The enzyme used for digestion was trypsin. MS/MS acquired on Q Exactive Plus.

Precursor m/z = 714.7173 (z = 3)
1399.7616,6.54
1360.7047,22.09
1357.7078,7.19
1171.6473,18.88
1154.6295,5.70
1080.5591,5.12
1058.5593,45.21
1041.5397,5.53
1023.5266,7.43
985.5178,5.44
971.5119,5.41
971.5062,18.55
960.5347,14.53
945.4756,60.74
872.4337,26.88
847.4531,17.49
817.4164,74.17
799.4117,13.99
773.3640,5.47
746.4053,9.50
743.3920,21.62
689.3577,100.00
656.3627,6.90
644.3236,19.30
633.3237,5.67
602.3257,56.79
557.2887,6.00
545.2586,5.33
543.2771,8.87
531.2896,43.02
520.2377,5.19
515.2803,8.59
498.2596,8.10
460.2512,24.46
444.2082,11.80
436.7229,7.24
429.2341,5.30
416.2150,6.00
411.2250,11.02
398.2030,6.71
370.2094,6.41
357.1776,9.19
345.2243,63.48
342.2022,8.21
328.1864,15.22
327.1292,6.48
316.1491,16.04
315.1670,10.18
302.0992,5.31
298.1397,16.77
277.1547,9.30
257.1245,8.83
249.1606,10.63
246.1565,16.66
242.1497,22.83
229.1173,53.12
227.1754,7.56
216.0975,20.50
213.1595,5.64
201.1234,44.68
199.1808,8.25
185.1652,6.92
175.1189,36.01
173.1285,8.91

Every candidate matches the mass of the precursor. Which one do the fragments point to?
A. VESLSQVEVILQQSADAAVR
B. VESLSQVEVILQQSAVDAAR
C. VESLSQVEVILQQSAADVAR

C, namely VESLSQVEVILQQSAADVAR. Count the b and y ions that match: 17 for A, 17 for B and 19 for C.

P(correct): 0.99
Peaks accounted for:
175.1189,y1
246.1565,y2
345.2243,y3
460.2512,y4
531.2896,y5
602.3257,y6
689.3577,y7
817.4164,y8
945.4756,y9
1058.5593,y10
1171.6473,y11
1399.7616,y13
229.1173,b2
316.1491,b3
429.2341,b4
644.3236,b6
743.3920,b7
872.4337,b8
971.5062,b9
799.4117,y8-H2O
1041.5397,y10-NH3
1154.6295,y11-NH3
298.1397,b3-H2O
411.2250,b4-H2O
498.2596,b5-H2O
201.1234,a2
185.1652,int. VI-CO
199.1808,int. IL-CO
213.1595,int. VI
216.0975,int. SQ
227.1754,int. IL
242.1497,int. LQ
257.1245,int. QQ
315.1670,int. SQV
328.1864,int. VEV
342.2022,int. EVI
357.1776,int. QVE
370.2094,int. LQQ
416.2150,int. SLSQ
444.2082,int. SQVE